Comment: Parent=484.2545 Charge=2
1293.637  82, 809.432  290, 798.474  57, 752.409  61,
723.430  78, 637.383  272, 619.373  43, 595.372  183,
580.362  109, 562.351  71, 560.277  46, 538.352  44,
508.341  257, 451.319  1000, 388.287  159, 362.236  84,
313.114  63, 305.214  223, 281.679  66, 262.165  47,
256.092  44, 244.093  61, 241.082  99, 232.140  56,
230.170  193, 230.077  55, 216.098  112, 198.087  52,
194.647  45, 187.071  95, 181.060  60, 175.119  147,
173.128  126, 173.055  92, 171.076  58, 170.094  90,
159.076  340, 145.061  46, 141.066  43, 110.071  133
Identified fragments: 451.319 y1, 159.076 b2, 809.432 y5, 637.383 y3, 305.214 whole tag, 216.098 b3, 580.362 y2, 187.071 internal GE, 173.055 internal GD, 562.351 y2-H2O, 313.114 b4-H2O, 752.409 y4, 244.093 internal AGD, 230.077 internal GDG, 198.087 b3-H2O, 145.061 internal GD-CO, 619.373 y3-H2O, 141.066 b2-H2O
Assignment: SAGDGEK(tmtpro)
Est. probability: 0.99
Modifications: a TMTpro tag on K7
Molecular formula: C33[13C]7H67N9[15N]2O16
Monoisotopic mass: 966.4943 Da
Bonds covered: 5 of 6
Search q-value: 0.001
Precursor neutral mass: 966.494 Da
Order not shown by the fragments: S1-A2

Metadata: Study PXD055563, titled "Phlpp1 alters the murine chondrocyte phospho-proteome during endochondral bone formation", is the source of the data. The sample derives from Mus musculus. Proteolysis was carried out with trypsin. Instrument | Orbitrap Fusion Lumos.